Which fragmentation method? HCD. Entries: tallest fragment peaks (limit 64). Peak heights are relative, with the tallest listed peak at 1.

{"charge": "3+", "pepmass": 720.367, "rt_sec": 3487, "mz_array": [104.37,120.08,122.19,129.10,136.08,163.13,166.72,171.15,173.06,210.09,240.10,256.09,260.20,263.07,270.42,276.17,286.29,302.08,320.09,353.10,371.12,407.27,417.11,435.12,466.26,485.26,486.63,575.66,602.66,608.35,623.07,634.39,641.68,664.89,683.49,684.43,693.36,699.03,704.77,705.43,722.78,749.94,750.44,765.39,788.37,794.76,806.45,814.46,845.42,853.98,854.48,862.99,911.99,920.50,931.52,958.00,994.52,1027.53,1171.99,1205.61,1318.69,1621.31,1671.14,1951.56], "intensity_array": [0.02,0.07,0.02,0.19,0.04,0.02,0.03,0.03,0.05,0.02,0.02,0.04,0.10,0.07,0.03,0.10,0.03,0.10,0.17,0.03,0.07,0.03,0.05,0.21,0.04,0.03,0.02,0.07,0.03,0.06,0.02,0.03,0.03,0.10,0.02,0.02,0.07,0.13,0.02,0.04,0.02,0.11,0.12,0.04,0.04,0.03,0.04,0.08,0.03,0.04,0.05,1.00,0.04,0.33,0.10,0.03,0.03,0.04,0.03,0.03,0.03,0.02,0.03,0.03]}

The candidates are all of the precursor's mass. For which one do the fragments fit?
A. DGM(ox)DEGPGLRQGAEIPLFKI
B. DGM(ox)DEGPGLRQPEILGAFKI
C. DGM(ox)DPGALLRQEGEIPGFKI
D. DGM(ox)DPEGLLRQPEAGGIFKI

Answer D: DGM(ox)DPEGLLRQPEAGGIFKI. Matched b and y ions stand at 7 for A, 7 for B, 9 for C and 15 for D.

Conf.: 99%
Peaks accounted for: 120.08: F immonium | 173.06: b2 | 256.09: b3-CH4SO | 260.20: y2 | 263.07: int M(ox)D | 276.17: int FK | 302.08: b3-H2O | 320.09: b3 | 371.12: b4-CH4SO | 407.27: y3 | 417.11: b4-H2O | 435.12: b4 | 466.26: y9^2 | 608.35: y11^2 | 634.39: y6 | 664.89: y12^2 | 699.03: parent-CH4SO^3 | 705.43: y7 | 749.94: y14^2 | 750.44: y14^2+i | 814.46: y15^2 | 853.98: y16-H2O^2 | 854.48: y16-NH3^2 | 862.99: y16^2 | 911.99: y17-NH3^2 | 920.50: y17^2 | 931.52: y9